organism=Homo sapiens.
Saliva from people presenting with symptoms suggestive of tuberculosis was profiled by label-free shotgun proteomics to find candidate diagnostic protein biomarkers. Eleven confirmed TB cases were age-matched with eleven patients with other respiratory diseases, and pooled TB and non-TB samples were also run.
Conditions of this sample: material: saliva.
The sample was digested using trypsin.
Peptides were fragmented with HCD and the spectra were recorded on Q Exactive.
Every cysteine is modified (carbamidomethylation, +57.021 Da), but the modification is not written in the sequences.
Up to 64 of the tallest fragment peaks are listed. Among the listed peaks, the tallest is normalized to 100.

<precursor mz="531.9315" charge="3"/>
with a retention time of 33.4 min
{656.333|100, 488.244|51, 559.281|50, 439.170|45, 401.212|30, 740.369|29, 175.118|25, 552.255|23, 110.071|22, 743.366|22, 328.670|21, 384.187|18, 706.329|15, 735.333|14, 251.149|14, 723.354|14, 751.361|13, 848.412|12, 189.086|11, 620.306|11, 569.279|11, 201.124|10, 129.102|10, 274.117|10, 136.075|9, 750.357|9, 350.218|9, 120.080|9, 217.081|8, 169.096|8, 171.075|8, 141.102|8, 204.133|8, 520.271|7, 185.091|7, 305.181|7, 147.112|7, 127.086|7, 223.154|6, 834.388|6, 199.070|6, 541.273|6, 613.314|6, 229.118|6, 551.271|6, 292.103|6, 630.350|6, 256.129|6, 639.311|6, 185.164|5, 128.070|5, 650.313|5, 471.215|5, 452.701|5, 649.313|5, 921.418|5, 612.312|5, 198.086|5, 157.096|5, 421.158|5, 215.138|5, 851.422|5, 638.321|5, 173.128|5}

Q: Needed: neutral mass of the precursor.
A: Applying (m/z − 1.00728) × 3 yields 1592.773 Da.

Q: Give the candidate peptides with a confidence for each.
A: DWHLK[+43.0058]QSPASPER
Confidence: probable
Alternatives: none close

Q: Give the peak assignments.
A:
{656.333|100 y6, 488.244|51 y4, 559.281|50 y5, 439.170|45 b3, 401.212|30 y3, 740.369|29 ?, 175.118|25 y1, 552.255|23 b4, 110.071|22 H immonium, 743.366|22 y7, 328.670|21 y6²⁺, 384.187|18 y3-NH3, 706.329|15 b5-NH3, 735.333|14 ?, 251.149|14 internal HL, 723.354|14 b5, 751.361|13 ?, 848.412|12 ?, 189.086|11 ?, 620.306|11 ?, 569.279|11 ?, 201.124|10 ?, 129.102|10 ?, 274.117|10 a2, 136.075|9 ?, 750.357|9 ?, 350.218|9 ?, 120.080|9 ?, 217.081|8 ?, 169.096|8 internal PA, 171.075|8 ?, 141.102|8 internal PA-CO, 204.133|8 ?, 520.271|7 ?, 185.091|7 internal SP, 305.181|7 ?, 147.112|7 ?, 127.086|7 ?, 223.154|6 internal HL-CO, 834.388|6 b6-NH3, 199.070|6 ?, 541.273|6 y5-H2O, 613.314|6 ?, 229.118|6 ?, 551.271|6 ?, 292.103|6 ?, 630.350|6 ?, 256.129|6 internal SPA, 639.311|6 y6-NH3, 185.164|5 ?, 128.070|5 ?, 650.313|5 ?, 471.215|5 y4-NH3, 452.701|5 ?, 649.313|5 ?, 921.418|5 b7-NH3, 612.312|5 ?, 198.086|5 ?, 157.096|5 internal SP-CO, 421.158|5 b3-H2O, 215.138|5 ?, 851.422|5 ?, 638.321|5 y6-H2O, 173.128|5 ?}